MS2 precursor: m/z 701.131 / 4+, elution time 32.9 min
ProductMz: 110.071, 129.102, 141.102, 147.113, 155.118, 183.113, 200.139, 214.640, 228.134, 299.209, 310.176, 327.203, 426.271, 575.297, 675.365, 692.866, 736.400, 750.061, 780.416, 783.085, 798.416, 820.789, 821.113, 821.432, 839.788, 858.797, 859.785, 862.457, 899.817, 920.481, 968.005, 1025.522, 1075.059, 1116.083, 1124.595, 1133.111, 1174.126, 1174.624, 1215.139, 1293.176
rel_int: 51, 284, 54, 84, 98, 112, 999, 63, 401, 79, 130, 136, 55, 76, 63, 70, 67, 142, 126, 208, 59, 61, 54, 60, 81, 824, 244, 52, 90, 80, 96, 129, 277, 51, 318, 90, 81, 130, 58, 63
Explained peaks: Imm-H 110.071, y1-H2O 129.102, y1 147.113, a2 200.139, b2 228.134, y2 310.176, internal GGLV 327.203, y6 736.400, y18+++ 750.061, y12++ 780.416, y19+++ 783.085, b21+++ 798.416, y21+++ 839.788, y22+++ 858.797, y15++ 968.005, y16++ 1025.522, y17++ 1075.059, y18-NH3++ 1116.083, y18++ 1124.595, y19++ 1174.126, y19++ M+1 1174.624
Candidate: NIGGLVVVDFIDMRHRKDQQAVYK 99%
Elemental formula: C124H201N37O35S
Calculated mass: 2800.4807 Da
Explained intensity: 75%
Backbone bonds with an ion: 12 of 23
Taxon: Akkermansia muciniphila
Observed mass: 2800.495 Da

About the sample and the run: organism=Akkermansia muciniphila ATCC BAA-835. The protease here was trypsin. Data were collected with HCD fragmentation on Orbitrap Exploris 480.